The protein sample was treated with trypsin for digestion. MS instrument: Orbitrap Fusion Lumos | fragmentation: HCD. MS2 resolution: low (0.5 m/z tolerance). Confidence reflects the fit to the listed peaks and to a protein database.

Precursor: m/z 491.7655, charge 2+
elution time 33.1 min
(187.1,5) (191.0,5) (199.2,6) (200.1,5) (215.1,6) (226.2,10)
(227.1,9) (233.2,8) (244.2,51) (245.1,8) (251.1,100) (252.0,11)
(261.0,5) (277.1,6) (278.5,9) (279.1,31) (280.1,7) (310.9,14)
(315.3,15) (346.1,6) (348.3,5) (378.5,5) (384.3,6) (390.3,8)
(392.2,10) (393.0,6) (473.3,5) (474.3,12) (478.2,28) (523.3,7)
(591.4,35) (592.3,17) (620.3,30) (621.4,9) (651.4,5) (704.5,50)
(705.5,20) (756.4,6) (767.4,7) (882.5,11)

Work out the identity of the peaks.
244.2  y2
315.3  y3
478.2  y4
591.4  y5
704.5  y6
279.1  b2
392.2  b3
226.2  y2-H2O
261.0  b2-H2O
251.1  a2
592.3  y5 M+1
705.5  y6 M+1

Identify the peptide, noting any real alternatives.
DYLIYAPK, 0.99

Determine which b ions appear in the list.
b2 and b3.

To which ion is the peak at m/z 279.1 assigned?
What appears at m/z 279.1 is b2, namely the first 2 residues (DY), charge 1+.

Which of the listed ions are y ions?
y2, y3, y4, y5 and y6.

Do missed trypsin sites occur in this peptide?
None present.